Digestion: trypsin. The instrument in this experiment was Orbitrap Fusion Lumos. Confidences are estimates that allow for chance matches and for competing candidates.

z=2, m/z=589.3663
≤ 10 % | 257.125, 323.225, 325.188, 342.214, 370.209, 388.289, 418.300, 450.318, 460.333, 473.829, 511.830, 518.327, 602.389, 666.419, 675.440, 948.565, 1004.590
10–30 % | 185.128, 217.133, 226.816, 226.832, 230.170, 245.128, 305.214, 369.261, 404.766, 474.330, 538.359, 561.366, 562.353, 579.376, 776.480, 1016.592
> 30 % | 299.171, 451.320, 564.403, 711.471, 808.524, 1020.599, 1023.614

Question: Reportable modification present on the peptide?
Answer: Yes, it bears a TMTpro tag on K8.

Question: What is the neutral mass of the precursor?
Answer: M = (m/z − 1.00728) × 2 = 1176.718 Da.

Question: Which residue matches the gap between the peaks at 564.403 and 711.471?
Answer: They sit 147.068 apart, and that matches phenylalanine (F) (residue mass 147.068).

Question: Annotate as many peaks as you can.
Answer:
ion	m/z
b2	185.128
internal PF-CO	217.133
internal PF	245.128
internal ANA	257.125
b3	299.171
tag ion	305.214
a4	342.214
b4	370.209
y4++	404.766
y1	451.320
y2	564.403
y3	711.471
y4	808.524

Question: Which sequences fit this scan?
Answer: LANAPFIK[TMTpro]
Confidence: 99%

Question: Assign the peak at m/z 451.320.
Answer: m/z 451.320 is labelled y1, which refers to the last residue (K), charge 1+.

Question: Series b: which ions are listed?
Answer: b2, b3 and b4.

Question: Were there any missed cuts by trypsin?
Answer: There are none.

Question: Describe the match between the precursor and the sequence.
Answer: -0.9 ppm, based on a calculated m/z of 589.3668.